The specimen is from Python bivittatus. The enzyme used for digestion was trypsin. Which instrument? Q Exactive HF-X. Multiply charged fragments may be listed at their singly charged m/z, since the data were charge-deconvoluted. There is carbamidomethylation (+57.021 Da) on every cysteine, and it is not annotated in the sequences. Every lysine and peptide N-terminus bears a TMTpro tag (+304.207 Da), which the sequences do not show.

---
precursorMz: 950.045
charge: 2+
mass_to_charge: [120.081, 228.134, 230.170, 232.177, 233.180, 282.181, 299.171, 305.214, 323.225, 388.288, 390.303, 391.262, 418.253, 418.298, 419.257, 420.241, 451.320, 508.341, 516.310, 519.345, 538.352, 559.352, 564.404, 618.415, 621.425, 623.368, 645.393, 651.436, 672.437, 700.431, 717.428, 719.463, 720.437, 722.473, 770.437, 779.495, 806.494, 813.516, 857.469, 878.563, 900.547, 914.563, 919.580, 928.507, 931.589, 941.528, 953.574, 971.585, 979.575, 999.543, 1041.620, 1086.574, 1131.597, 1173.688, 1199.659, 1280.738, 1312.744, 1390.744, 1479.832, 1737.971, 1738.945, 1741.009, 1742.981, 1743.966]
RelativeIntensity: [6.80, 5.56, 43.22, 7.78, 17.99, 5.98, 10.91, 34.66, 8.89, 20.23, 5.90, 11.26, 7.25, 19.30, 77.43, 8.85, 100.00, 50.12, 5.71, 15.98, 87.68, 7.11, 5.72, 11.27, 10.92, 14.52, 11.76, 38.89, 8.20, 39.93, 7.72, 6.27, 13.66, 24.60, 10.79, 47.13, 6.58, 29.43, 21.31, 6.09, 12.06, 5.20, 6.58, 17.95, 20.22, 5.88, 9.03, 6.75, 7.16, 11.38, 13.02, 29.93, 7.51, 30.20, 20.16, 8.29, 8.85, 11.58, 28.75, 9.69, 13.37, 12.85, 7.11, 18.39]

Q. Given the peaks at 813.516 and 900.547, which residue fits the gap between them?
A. For a gap of 87.031, the match is serine (S), with residue mass 87.032.

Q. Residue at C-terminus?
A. K (lysine).

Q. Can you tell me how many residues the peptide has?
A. 13 amino acid residues.

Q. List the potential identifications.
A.
  NPALLSAASFDGK: 99%

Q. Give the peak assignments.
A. Imm-F at 120.081; internal PAL at 282.181; cleaved tag at 305.214; a1 at 391.262; b1 at 419.257; y1 at 451.320; y2 at 508.341; b2 at 516.310; a3 at 559.352; y3 at 623.368; a4 at 672.437; b4 at 700.431; y4 at 770.437; b5 at 813.516; y5 at 857.469; b6 at 900.547; y6 at 928.507; p-NH3^2 at 941.528; b7-H2O at 953.574; b7 at 971.585; y7 at 999.543; y8 at 1086.574; y9 at 1199.659; y10 at 1312.744

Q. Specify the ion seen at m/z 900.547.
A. The ion b6 gives the peak at m/z 900.547; it corresponds to the first 6 residues (NPALLS), charge 1+.

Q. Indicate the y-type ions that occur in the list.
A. y1, y2, y3, y4, y5, y6, y7, y8, y9 and y10.

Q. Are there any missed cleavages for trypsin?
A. None.